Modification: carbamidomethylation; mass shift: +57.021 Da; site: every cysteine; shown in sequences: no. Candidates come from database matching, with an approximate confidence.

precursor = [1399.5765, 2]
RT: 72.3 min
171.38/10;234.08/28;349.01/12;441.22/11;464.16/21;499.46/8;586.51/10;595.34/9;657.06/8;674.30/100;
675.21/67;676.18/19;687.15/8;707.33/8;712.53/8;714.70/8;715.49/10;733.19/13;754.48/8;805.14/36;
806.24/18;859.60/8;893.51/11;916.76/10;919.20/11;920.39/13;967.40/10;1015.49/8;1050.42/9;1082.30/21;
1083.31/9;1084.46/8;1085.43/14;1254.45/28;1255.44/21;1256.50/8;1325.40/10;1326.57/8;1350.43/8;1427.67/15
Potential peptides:
1. GVSM[Oxidation]SDGTTDFQETAGDYN[Deamidated]MPIDDSK, about even, 55%
2. GVSM[Oxidation]SDGTTDFQETAGDYNMPIDDSK at M+1, less likely, 30%
3. something else, less likely, 15%
Protein match: ABC transporter, substrate-binding protein, family 5 (HMPREF0389_00804, D6GQ29) | Organism: Filifactor alocis | Neutral mass: 2797.138 Da
Peak assignments, taking the likeliest candidate: y2 234.08; y3 349.01; y4 464.16; y6 674.30; y7 805.14; y8 920.39; y11 1255.44; y13 1427.67; b10 967.40; y18-18(2+) 1015.49; b8-18 733.19; y7 M+1 806.24; y11 M+1 1256.50

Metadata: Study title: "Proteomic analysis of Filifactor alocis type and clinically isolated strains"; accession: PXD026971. Sample from Filifactor alocis. Experimental condition: material: cells; medium: fastidious anaerobe agar; time: 3 days; extract: tryptic digest (PreOmics iST). Digestion was done with trypsin. These are HCD spectra acquired on Orbitrap Fusion. Fragments were measured at unit resolution, so match them within 0.5 m/z.